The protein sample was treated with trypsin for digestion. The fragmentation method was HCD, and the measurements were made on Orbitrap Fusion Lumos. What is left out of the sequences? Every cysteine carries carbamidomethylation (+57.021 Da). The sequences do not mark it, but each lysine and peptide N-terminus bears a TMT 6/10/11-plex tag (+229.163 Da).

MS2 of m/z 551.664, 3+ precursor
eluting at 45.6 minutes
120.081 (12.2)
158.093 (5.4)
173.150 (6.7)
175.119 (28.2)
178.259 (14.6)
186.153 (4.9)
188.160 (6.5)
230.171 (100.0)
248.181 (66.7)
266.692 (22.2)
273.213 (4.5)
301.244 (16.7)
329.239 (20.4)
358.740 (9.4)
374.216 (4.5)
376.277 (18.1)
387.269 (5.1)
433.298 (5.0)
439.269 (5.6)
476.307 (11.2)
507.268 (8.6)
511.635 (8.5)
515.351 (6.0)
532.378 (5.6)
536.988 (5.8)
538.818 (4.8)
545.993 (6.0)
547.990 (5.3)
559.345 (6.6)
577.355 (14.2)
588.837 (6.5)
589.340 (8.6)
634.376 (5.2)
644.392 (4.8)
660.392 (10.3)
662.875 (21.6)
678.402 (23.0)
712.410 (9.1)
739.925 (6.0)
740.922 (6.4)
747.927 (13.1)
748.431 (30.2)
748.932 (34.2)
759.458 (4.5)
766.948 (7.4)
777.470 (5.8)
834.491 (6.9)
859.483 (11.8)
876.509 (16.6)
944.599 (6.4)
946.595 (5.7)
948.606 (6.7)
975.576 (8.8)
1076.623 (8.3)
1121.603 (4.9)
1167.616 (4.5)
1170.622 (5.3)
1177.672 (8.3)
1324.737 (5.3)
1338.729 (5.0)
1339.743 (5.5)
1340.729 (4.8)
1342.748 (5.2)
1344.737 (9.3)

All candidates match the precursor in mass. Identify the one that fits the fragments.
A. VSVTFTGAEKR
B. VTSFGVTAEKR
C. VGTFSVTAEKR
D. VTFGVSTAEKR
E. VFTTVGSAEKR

Option E. b and y ions matched: 8 for A, 8 for B, 9 for C, 12 for D and 18 for E.

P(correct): 0.99
What each peak is: 175.119 = y1, 532.378 = y2, 266.692 = y2++, 876.509 = y6, 975.576 = y7, 1076.623 = y8, 538.818 = y8++, 1177.672 = y9, 589.340 = y9++, 1324.737 = y10, 662.875 = y10++, 329.239 = b1, 476.307 = b2, 577.355 = b3, 678.402 = b4, 777.470 = b5, 834.491 = b6, 1121.603 = b9, 158.093 = y1-NH3, 515.351 = y2-NH3, 644.392 = y3-NH3, 859.483 = y6-NH3, 559.345 = b3-H2O, 660.392 = b4-H2O, 759.458 = b5-H2O, 301.244 = a1, 545.993 = precursor-NH3+++, 120.081 = imm. F, 230.171 = intact tag